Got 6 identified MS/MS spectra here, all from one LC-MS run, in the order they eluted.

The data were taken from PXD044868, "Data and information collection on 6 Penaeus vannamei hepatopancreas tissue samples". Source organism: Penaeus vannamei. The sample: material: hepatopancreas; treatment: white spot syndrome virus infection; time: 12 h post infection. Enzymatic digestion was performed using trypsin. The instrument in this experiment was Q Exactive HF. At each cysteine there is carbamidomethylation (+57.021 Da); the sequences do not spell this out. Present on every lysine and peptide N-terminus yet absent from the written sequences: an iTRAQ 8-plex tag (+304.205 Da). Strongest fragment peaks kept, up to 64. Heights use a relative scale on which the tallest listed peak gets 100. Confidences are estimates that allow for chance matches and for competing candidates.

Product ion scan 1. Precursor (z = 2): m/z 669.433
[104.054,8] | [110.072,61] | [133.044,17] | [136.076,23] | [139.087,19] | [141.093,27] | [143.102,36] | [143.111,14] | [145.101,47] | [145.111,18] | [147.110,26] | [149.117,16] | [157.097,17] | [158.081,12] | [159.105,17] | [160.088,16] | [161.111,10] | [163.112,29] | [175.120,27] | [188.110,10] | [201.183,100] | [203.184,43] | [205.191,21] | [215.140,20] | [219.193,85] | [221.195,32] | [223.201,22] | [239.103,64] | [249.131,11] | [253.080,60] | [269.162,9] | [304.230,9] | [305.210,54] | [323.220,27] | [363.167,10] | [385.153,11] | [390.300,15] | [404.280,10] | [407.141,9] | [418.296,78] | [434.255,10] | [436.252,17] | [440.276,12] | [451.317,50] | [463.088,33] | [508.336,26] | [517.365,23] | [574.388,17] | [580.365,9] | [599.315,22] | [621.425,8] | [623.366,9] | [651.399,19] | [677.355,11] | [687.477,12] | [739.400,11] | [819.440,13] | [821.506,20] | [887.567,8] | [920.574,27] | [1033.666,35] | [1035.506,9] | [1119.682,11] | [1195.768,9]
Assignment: IVGIAEK
ID confidence: 98%
Assignments:
[104.054,8] "n/a" | [110.072,61] "n/a" | [133.044,17] "n/a" | [136.076,23] "n/a" | [139.087,19] "n/a" | [141.093,27] "n/a" | [143.102,36] "n/a" | [143.111,14] "n/a" | [145.101,47] "n/a" | [145.111,18] "n/a" | [147.110,26] "n/a" | [149.117,16] "n/a" | [157.097,17] "n/a" | [158.081,12] "n/a" | [159.105,17] "n/a" | [160.088,16] "n/a" | [161.111,10] "n/a" | [163.112,29] "n/a" | [175.120,27] "n/a" | [188.110,10] "n/a" | [201.183,100] "n/a" | [203.184,43] "n/a" | [205.191,21] "n/a" | [215.140,20] "n/a" | [219.193,85] "n/a" | [221.195,32] "n/a" | [223.201,22] "n/a" | [239.103,64] "n/a" | [249.131,11] "n/a" | [253.080,60] "n/a" | [269.162,9] "n/a" | [304.230,9] "n/a" | [305.210,54] "n/a" | [323.220,27] "n/a" | [363.167,10] "n/a" | [385.153,11] "n/a" | [390.300,15] "a_1" | [404.280,10] "n/a" | [407.141,9] "n/a" | [418.296,78] "b_1" | [434.255,10] "n/a" | [436.252,17] "n/a" | [440.276,12] "n/a" | [451.317,50] "y_1" | [463.088,33] "n/a" | [508.336,26] "n/a" | [517.365,23] "b_2" | [574.388,17] "b_3" | [580.365,9] "y_2" | [599.315,22] "n/a" | [621.425,8] "n/a" | [623.366,9] "n/a" | [651.399,19] "y_3" | [677.355,11] "n/a" | [687.477,12] "b_4" | [739.400,11] "n/a" | [819.440,13] "n/a" | [821.506,20] "y_5" | [887.567,8] "b_6" | [920.574,27] "y_6" | [1033.666,35] "n/a" | [1035.506,9] "n/a" | [1119.682,11] "n/a" | [1195.768,9] "n/a"

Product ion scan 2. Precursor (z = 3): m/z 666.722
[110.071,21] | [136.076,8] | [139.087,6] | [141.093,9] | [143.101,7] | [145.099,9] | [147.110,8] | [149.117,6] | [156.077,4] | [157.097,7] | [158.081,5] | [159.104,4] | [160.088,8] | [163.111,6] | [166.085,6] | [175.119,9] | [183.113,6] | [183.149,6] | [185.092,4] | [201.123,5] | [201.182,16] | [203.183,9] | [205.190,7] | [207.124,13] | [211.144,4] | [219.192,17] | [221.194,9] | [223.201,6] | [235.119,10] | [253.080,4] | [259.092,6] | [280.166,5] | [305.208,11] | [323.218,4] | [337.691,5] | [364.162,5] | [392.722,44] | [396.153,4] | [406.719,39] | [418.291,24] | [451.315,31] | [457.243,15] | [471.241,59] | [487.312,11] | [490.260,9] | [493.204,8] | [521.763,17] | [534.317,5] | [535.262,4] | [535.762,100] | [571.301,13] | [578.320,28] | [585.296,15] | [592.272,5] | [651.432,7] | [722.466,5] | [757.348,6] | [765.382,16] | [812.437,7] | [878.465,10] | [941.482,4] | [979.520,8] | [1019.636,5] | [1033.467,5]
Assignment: SAACAITPSLATVK
ID confidence: 90%
Assignments:
[110.071,21] "n/a" | [136.076,8] "n/a" | [139.087,6] "n/a" | [141.093,9] "n/a" | [143.101,7] "n/a" | [145.099,9] "n/a" | [147.110,8] "n/a" | [149.117,6] "n/a" | [156.077,4] "n/a" | [157.097,7] "n/a" | [158.081,5] "n/a" | [159.104,4] "n/a" | [160.088,8] "n/a" | [163.111,6] "n/a" | [166.085,6] "n/a" | [175.119,9] "n/a" | [183.113,6] "n/a" | [183.149,6] "n/a" | [185.092,4] "n/a" | [201.123,5] "n/a" | [201.182,16] "n/a" | [203.183,9] "n/a" | [205.190,7] "n/a" | [207.124,13] "n/a" | [211.144,4] "n/a" | [219.192,17] "n/a" | [221.194,9] "n/a" | [223.201,6] "n/a" | [235.119,10] "n/a" | [253.080,4] "n/a" | [259.092,6] "n/a" | [280.166,5] "n/a" | [305.208,11] "whole tag" | [323.218,4] "n/a" | [337.691,5] "n/a" | [364.162,5] "n/a" | [392.722,44] "n/a" | [396.153,4] "n/a" | [406.719,39] "n/a" | [418.291,24] "n/a" | [451.315,31] "y_1" | [457.243,15] "n/a" | [471.241,59] "n/a" | [487.312,11] "n/a" | [490.260,9] "n/a" | [493.204,8] "n/a" | [521.763,17] "n/a" | [534.317,5] "b_3" | [535.262,4] "n/a" | [535.762,100] "n/a" | [571.301,13] "n/a" | [578.320,28] "n/a" | [585.296,15] "n/a" | [592.272,5] "n/a" | [651.432,7] "y_3" | [722.466,5] "y_4" | [757.348,6] "n/a" | [765.382,16] "b_5" | [812.437,7] "n/a" | [878.465,10] "b_6" | [941.482,4] "n/a" | [979.520,8] "b_7" | [1019.636,5] "y_7" | [1033.467,5] "n/a"

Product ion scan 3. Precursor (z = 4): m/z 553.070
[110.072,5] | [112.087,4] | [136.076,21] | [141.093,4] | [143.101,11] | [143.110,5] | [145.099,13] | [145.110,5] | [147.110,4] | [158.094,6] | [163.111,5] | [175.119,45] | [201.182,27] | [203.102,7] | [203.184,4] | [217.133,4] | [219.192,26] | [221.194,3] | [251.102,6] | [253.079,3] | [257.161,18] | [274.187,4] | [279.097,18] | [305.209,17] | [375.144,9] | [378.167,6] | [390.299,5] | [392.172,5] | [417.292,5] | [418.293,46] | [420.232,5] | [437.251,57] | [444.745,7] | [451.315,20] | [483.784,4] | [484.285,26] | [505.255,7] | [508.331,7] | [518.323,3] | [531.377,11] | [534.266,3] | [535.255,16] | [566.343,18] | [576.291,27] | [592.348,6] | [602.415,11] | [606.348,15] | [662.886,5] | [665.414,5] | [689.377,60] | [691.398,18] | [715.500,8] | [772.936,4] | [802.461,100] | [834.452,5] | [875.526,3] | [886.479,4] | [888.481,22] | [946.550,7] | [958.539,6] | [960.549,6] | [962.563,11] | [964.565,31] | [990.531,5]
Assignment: DDKPFLGYVDK
ID confidence: 99%
Assignments:
[110.072,5] "n/a" | [112.087,4] "n/a" | [136.076,21] "immonium Y" | [141.093,4] "n/a" | [143.101,11] "n/a" | [143.110,5] "n/a" | [145.099,13] "n/a" | [145.110,5] "n/a" | [147.110,4] "n/a" | [158.094,6] "n/a" | [163.111,5] "n/a" | [175.119,45] "n/a" | [201.182,27] "n/a" | [203.102,7] "n/a" | [203.184,4] "n/a" | [217.133,4] "n/a" | [219.192,26] "n/a" | [221.194,3] "n/a" | [251.102,6] "n/a" | [253.079,3] "n/a" | [257.161,18] "n/a" | [274.187,4] "n/a" | [279.097,18] "n/a" | [305.209,17] "whole tag" | [375.144,9] "n/a" | [378.167,6] "n/a" | [390.299,5] "n/a" | [392.172,5] "n/a" | [417.292,5] "n/a" | [418.293,46] "n/a" | [420.232,5] "b_1" | [437.251,57] "n/a" | [444.745,7] "n/a" | [451.315,20] "y_1" | [483.784,4] "n/a" | [484.285,26] "b_3++" | [505.255,7] "n/a" | [508.331,7] "n/a" | [518.323,3] "n/a" | [531.377,11] "n/a" | [534.266,3] "n/a" | [535.255,16] "n/a" | [566.343,18] "y_2" | [576.291,27] "n/a" | [592.348,6] "n/a" | [602.415,11] "n/a" | [606.348,15] "b_5++" | [662.886,5] "b_6++" | [665.414,5] "y_3" | [689.377,60] "n/a" | [691.398,18] "b_7++" | [715.500,8] "n/a" | [772.936,4] "b_8++" | [802.461,100] "n/a" | [834.452,5] "n/a" | [875.526,3] "n/a" | [886.479,4] "n/a" | [888.481,22] "n/a" | [946.550,7] "n/a" | [958.539,6] "n/a" | [960.549,6] "n/a" | [962.563,11] "n/a" | [964.565,31] "n/a" | [990.531,5] "n/a"

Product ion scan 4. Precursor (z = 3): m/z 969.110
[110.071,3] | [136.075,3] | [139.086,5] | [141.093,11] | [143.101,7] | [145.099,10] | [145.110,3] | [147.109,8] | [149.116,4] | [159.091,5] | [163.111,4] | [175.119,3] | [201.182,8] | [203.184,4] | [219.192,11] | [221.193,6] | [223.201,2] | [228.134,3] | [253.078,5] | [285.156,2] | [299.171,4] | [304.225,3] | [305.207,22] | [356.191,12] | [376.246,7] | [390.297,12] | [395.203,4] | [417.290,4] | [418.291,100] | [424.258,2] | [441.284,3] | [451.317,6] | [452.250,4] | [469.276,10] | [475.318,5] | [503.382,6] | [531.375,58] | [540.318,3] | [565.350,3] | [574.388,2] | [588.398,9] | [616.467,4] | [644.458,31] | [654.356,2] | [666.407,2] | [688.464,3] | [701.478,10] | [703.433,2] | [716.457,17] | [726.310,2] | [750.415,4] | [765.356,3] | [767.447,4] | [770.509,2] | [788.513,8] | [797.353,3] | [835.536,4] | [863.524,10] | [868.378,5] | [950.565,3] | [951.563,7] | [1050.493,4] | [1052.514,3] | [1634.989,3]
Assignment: ESDEVGEWLNDQM[+15.9949]AIAASEDYGR
ID confidence: 90%
Assignments:
[110.071,3] "n/a" | [136.075,3] "immonium Y" | [139.086,5] "n/a" | [141.093,11] "n/a" | [143.101,7] "n/a" | [145.099,10] "n/a" | [145.110,3] "n/a" | [147.109,8] "n/a" | [149.116,4] "n/a" | [159.091,5] "immonium W" | [163.111,4] "n/a" | [175.119,3] "y_1" | [201.182,8] "n/a" | [203.184,4] "n/a" | [219.192,11] "n/a" | [221.193,6] "n/a" | [223.201,2] "n/a" | [228.134,3] "n/a" | [253.078,5] "n/a" | [285.156,2] "n/a" | [299.171,4] "n/a" | [304.225,3] "n/a" | [305.207,22] "n/a" | [356.191,12] "n/a" | [376.246,7] "n/a" | [390.297,12] "n/a" | [395.203,4] "y_3" | [417.290,4] "n/a" | [418.291,100] "n/a" | [424.258,2] "n/a" | [441.284,3] "n/a" | [451.317,6] "n/a" | [452.250,4] "n/a" | [469.276,10] "n/a" | [475.318,5] "n/a" | [503.382,6] "n/a" | [531.375,58] "n/a" | [540.318,3] "n/a" | [565.350,3] "n/a" | [574.388,2] "n/a" | [588.398,9] "n/a" | [616.467,4] "n/a" | [644.458,31] "n/a" | [654.356,2] "n/a" | [666.407,2] "n/a" | [688.464,3] "n/a" | [701.478,10] "n/a" | [703.433,2] "n/a" | [716.457,17] "n/a" | [726.310,2] "y_6" | [750.415,4] "n/a" | [765.356,3] "b_4" | [767.447,4] "n/a" | [770.509,2] "n/a" | [788.513,8] "n/a" | [797.353,3] "y_7" | [835.536,4] "n/a" | [863.524,10] "n/a" | [868.378,5] "y_8" | [950.565,3] "n/a" | [951.563,7] "n/a" | [1050.493,4] "b_7" | [1052.514,3] "y_10" | [1634.989,3] "n/a"

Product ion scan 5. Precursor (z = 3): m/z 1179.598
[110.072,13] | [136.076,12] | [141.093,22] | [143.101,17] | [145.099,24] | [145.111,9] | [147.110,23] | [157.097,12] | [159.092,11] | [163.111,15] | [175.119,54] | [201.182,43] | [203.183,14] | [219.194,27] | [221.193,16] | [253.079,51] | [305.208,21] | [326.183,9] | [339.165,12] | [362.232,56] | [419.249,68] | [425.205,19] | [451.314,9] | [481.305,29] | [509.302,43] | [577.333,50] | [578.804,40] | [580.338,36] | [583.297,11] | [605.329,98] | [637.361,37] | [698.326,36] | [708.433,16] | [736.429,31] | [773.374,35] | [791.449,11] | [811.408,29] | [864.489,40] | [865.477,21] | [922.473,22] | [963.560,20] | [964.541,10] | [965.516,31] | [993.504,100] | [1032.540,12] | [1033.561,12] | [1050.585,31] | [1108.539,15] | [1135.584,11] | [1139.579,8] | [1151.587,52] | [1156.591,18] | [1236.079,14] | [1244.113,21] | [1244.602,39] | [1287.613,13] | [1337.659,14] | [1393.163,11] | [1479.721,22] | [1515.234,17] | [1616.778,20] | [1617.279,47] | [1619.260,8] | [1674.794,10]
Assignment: GFAGVQVSPPTECLVAYQGDVQRPWWER
ID confidence: 90%
Assignments:
[110.072,13] "n/a" | [136.076,12] "immonium Y" | [141.093,22] "n/a" | [143.101,17] "n/a" | [145.099,24] "n/a" | [145.111,9] "n/a" | [147.110,23] "n/a" | [157.097,12] "n/a" | [159.092,11] "immonium W" | [163.111,15] "n/a" | [175.119,54] "y_1" | [201.182,43] "n/a" | [203.183,14] "n/a" | [219.194,27] "n/a" | [221.193,16] "n/a" | [253.079,51] "n/a" | [305.208,21] "n/a" | [326.183,9] "n/a" | [339.165,12] "n/a" | [362.232,56] "b_1" | [419.249,68] "n/a" | [425.205,19] "internal PPTE" | [451.314,9] "n/a" | [481.305,29] "a_2" | [509.302,43] "b_2" | [577.333,50] "n/a" | [578.804,40] "y_8++" | [580.338,36] "b_3" | [583.297,11] "n/a" | [605.329,98] "n/a" | [637.361,37] "b_4" | [698.326,36] "n/a" | [708.433,16] "a_5" | [736.429,31] "b_5" | [773.374,35] "y_5" | [791.449,11] "n/a" | [811.408,29] "n/a" | [864.489,40] "b_6" | [865.477,21] "n/a" | [922.473,22] "n/a" | [963.560,20] "b_7" | [964.541,10] "n/a" | [965.516,31] "n/a" | [993.504,100] "n/a" | [1032.540,12] "n/a" | [1033.561,12] "b_8-NH3" | [1050.585,31] "b_8" | [1108.539,15] "n/a" | [1135.584,11] "n/a" | [1139.579,8] "y_8-NH3" | [1151.587,52] "n/a" | [1156.591,18] "y_8" | [1236.079,14] "n/a" | [1244.113,21] "n/a" | [1244.602,39] "n/a" | [1287.613,13] "y_21++" | [1337.659,14] "n/a" | [1393.163,11] "n/a" | [1479.721,22] "n/a" | [1515.234,17] "n/a" | [1616.778,20] "n/a" | [1617.279,47] "n/a" | [1619.260,8] "n/a" | [1674.794,10] "n/a"

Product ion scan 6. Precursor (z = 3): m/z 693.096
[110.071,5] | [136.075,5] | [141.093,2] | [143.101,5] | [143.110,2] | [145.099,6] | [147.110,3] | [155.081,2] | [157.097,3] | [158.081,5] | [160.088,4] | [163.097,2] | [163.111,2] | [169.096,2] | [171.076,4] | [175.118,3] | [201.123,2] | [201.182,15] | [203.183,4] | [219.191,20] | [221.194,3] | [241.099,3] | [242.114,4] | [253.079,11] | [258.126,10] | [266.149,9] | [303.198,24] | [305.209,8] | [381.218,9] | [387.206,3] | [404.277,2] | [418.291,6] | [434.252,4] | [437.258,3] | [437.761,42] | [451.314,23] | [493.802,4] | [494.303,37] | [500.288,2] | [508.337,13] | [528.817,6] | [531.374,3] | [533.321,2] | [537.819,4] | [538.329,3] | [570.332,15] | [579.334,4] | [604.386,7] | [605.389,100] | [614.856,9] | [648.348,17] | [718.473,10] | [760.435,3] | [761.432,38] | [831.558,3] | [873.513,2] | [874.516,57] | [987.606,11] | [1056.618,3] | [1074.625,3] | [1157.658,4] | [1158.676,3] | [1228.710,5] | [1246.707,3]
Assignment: EVDIIISTALIPGK
ID confidence: 99%
Assignments:
[110.071,5] "n/a" | [136.075,5] "n/a" | [141.093,2] "n/a" | [143.101,5] "n/a" | [143.110,2] "n/a" | [145.099,6] "n/a" | [147.110,3] "n/a" | [155.081,2] "internal PG" | [157.097,3] "n/a" | [158.081,5] "n/a" | [160.088,4] "n/a" | [163.097,2] "n/a" | [163.111,2] "n/a" | [169.096,2] "n/a" | [171.076,4] "n/a" | [175.118,3] "n/a" | [201.123,2] "internal IS" | [201.182,15] "n/a" | [203.183,4] "n/a" | [219.191,20] "n/a" | [221.194,3] "n/a" | [241.099,3] "n/a" | [242.114,4] "n/a" | [253.079,11] "n/a" | [258.126,10] "n/a" | [266.149,9] "n/a" | [303.198,24] "y_3++" | [305.209,8] "whole tag" | [381.218,9] "n/a" | [387.206,3] "n/a" | [404.277,2] "n/a" | [418.291,6] "n/a" | [434.252,4] "b_1" | [437.258,3] "n/a" | [437.761,42] "n/a" | [451.314,23] "y_1" | [493.802,4] "n/a" | [494.303,37] "n/a" | [500.288,2] "n/a" | [508.337,13] "y_2" | [528.817,6] "n/a" | [531.374,3] "n/a" | [533.321,2] "b_2" | [537.819,4] "n/a" | [538.329,3] "n/a" | [570.332,15] "n/a" | [579.334,4] "n/a" | [604.386,7] "n/a" | [605.389,100] "y_3" | [614.856,9] "n/a" | [648.348,17] "b_3" | [718.473,10] "y_4" | [760.435,3] "n/a" | [761.432,38] "b_4" | [831.558,3] "y_5" | [873.513,2] "n/a" | [874.516,57] "b_5" | [987.606,11] "b_6" | [1056.618,3] "b_7-H2O" | [1074.625,3] "b_7" | [1157.658,4] "b_8-H2O" | [1158.676,3] "n/a" | [1228.710,5] "b_9-H2O" | [1246.707,3] "b_9"